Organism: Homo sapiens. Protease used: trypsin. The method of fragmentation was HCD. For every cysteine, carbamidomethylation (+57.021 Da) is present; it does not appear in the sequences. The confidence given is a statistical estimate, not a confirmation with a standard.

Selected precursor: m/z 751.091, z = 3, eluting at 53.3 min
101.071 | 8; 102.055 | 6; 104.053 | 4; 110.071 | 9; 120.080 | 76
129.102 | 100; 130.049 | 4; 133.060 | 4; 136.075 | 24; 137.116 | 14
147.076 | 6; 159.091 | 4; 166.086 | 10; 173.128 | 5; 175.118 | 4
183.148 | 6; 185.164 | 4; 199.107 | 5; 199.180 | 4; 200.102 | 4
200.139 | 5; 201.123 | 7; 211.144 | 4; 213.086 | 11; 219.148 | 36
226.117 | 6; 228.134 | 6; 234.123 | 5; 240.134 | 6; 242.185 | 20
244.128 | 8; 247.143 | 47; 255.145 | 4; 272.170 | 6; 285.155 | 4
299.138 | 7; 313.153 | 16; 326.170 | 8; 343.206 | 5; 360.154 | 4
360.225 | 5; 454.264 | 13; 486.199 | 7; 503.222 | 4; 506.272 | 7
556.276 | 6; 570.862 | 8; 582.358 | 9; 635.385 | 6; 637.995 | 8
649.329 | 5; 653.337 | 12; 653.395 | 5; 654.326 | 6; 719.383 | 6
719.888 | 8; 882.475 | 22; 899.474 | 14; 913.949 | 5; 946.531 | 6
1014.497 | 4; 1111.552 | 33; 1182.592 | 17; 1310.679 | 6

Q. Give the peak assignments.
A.
immonium F	120.08
immonium Y	136.08
y1+	175.12
internal PI-CO	183.15
internal KA	200.14
internal PI	211.14
internal PD	213.09
a2+	219.15
internal IK	242.19
internal DK	244.13
b2+	247.14
y2-NH3+	255.15
y2+	272.17
internal PID	326.17
y3+	343.21
internal PDF	360.15
b3+	360.23
internal KPID	454.26
y4+	506.27
y9++	556.28
b10++	570.86
internal PIDKK	582.36
y5+	653.34
internal PIDKKA	653.40
y12++	719.89
y15++	882.48
y7+	899.47
y16++	946.53
y8+	1014.50
y9+	1111.55
y10+	1182.59
y11+	1310.68

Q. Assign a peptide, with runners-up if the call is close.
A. FVIKPIDKKAPDFVFYAPR, 99%

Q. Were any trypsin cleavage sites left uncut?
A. Yes; the enzyme missed 2, after K8 and K9.

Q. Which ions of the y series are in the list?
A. y1, y2, y3, y4, y5, y7, y8, y9, y10, y11, y12, y15 and y16.

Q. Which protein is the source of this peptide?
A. Moesin (MSN, P26038), residues 255 to 273; it is shared, with other genes numbering 2.